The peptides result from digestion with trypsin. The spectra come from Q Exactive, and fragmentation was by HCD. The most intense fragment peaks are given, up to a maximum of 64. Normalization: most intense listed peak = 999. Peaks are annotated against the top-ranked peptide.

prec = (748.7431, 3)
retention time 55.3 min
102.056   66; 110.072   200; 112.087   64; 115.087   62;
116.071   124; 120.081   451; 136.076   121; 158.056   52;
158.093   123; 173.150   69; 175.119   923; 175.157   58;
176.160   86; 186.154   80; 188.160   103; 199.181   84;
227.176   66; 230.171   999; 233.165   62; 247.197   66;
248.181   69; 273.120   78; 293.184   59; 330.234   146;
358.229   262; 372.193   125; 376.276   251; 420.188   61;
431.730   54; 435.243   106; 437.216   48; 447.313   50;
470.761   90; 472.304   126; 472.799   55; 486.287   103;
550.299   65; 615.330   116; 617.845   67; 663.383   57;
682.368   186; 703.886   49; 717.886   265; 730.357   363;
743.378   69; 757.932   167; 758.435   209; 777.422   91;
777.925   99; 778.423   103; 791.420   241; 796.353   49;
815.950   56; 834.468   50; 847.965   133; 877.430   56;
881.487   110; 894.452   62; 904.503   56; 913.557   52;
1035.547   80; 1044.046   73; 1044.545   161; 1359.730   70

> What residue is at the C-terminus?
The residue is arginine (R).

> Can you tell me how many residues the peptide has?
It contains 14 residues.

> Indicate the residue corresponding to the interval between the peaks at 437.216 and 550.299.
Taking the difference yields 113.083, in agreement with leucine or isoleucine (L/I), residue mass 113.084.

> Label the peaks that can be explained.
[(102.056, "Imm-E"), (112.087, "Imm-R-17"), (120.081, "Imm-F"), (158.093, "y1-17"), (175.119, "y1"), (199.181, "internal LL-28"), (227.176, "internal LL"), (230.171, "intact tag"), (273.120, "y2-17"), (330.234, "a1"), (358.229, "b1"), (420.188, "y3-17"), (437.216, "y3"), (486.287, "b2"), (550.299, "y4"), (615.330, "b3"), (617.845, "b6^2"), (663.383, "y5"), (682.368, "b7^2"), (717.886, "b8^2"), (730.357, "b4"), (757.932, "y10^2"), (758.435, "y10^2 isotope"), (791.420, "b9^2"), (847.965, "b10^2"), (877.430, "b5"), (881.487, "y7"), (904.503, "b11^2"), (1035.547, "b13^2")]

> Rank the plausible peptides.
  [+229.1629]-QQEDFK[+229.1629]EAFLLFDR | 99%

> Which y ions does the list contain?
y1, y3, y4, y5, y7 and y10.

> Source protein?
Myosin light chain 1/3, skeletal muscle isoform (Myl1, P05977), residues 45 to 58.

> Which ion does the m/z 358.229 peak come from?
The peak at m/z 358.229 is assigned to b1, which represents the first residue (Q), charge 1+.

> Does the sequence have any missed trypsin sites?
1, on the C-terminal side of K6.